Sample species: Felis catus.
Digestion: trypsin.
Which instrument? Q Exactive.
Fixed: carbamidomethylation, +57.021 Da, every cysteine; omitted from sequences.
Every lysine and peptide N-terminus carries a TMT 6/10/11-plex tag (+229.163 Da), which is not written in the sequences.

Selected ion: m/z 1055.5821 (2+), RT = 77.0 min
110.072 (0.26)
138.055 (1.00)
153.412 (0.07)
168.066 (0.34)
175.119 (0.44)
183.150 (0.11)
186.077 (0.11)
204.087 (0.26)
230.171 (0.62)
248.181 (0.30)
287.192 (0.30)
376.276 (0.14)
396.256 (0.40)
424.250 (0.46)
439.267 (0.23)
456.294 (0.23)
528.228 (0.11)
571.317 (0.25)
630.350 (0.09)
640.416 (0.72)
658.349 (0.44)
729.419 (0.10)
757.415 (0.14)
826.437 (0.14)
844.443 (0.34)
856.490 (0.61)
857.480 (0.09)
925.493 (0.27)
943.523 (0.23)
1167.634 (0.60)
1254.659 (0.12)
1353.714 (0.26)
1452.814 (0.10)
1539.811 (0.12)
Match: GHFSVSVPVDTDIAPIAR, probability 99%
Mass error: +3.6 ppm
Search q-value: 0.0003
Protein: Alpha-2-macroglobulin (A2M, A0ABI7YCN6)
Residues: 511-528
Organism: Felis catus
Measured neutral mass: 2109.150 Da
Annotation:
* 175.119 = y1
* 456.294 = y4
* 640.416 = y6
* 856.490 = y8
* 1167.634 = y11
* 1353.714 = y13
* 1452.814 = y14
* 1539.811 = y15
* 287.192 = b1
* 424.250 = b2
* 571.317 = b3
* 658.349 = b4
* 757.415 = b5
* 844.443 = b6
* 943.523 = b7
* 1254.659 = b10
* 439.267 = y4-NH3
* 826.437 = b6-H2O
* 925.493 = b7-H2O
* 396.256 = a2
* 630.350 = a4
* 729.419 = a5
* 528.228 = internal-PVDTD
* 110.072 = imm(H)
* 230.171 = whole tag